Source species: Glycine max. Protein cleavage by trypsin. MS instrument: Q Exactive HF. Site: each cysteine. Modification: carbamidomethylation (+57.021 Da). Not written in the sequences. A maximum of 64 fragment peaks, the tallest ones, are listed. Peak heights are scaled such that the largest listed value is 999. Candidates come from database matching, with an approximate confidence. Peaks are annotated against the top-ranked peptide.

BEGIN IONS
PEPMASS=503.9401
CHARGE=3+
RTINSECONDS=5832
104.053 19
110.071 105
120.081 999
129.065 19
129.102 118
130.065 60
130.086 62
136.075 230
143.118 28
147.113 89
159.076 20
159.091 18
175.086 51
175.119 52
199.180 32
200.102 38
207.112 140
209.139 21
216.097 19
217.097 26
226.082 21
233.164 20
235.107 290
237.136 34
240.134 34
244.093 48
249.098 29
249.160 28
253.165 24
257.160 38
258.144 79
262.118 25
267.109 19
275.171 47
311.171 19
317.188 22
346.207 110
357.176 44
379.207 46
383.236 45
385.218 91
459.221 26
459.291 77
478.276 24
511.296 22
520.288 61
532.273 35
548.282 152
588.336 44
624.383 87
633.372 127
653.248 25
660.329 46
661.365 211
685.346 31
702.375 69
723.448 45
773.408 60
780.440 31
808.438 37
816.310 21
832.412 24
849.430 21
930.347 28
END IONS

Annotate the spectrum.
120.081 [F immonium]; 136.075 [Y immonium]; 661.365 [b5]; 548.282 [b4]; 633.372 [a5]; 129.102 [y1-H2O]; 346.207 [y3]; 385.218 [b3]; 147.113 [y1]; 258.144 [y2-NH3]; 459.291 [y4]; 702.375 [y6]; 130.086 [y1-NH3]; 520.288 [a4]; 244.093 [int NE]; 275.171 [y2]; 357.176 [int NEL]; 588.336 [y5]; 200.102 [int AQ]; 257.160 [y2-H2O]; 808.438 [b6]; 685.346 [y6-NH3]; 780.440 [a6]; 262.118 [int FN]; 832.412 [y7-NH3]; 253.165 [b2-NH3]; 226.082 [int NE-H2O]; 216.097 [int NE-CO]

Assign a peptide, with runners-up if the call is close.
IRDYLFNELAQK
Certainty: 99%
Likely also present: DFGEEHEAYNVVLQHVK, 4+, precursor 504.25. Ions: 383.236 [y3]; 511.296 [y4]; 624.383 [y5]; 723.448 [y6]